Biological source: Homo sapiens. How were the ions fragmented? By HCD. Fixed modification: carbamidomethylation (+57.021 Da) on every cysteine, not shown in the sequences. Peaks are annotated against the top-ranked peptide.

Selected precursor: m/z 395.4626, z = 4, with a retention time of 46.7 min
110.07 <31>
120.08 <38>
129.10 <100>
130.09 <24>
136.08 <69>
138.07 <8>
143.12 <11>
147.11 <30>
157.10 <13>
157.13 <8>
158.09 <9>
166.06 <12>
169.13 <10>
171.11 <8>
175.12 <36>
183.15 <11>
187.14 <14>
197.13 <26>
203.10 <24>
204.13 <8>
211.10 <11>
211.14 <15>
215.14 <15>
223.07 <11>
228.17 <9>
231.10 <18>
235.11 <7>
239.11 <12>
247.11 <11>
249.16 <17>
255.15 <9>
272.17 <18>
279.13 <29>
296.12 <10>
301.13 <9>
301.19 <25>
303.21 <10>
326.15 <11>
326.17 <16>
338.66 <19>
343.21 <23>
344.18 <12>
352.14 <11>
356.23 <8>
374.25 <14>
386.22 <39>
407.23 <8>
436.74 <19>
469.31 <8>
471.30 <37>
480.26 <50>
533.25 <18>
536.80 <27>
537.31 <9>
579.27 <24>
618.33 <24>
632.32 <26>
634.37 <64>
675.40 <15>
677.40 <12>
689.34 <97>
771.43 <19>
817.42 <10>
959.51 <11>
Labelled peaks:
175.12 y1
272.17 y2
343.21 y3
471.30 y4
634.37 y5
771.43 y6
386.22 y6++
436.74 y7++
959.51 y8
480.26 y8++
536.80 y9++
618.33 y10++
215.14 b2
344.18 b3
158.09 y1-NH3
255.15 y2-NH3
197.13 b2-H2O
326.17 b3-H2O
187.14 a2
203.10 internal-TE-CO
231.10 internal-TE
239.11 internal-TH
301.13 internal-HY
326.15 internal-STH
110.07 imm(H)
136.08 imm(Y)
Candidate: LTEYLSTHYKAPR [near certain]
Mods: none | Formula: C72H111N19O21 | Theoretical neutral mass: 1577.8202 Da | Organism: Homo sapiens | Neutral mass: 1577.821 Da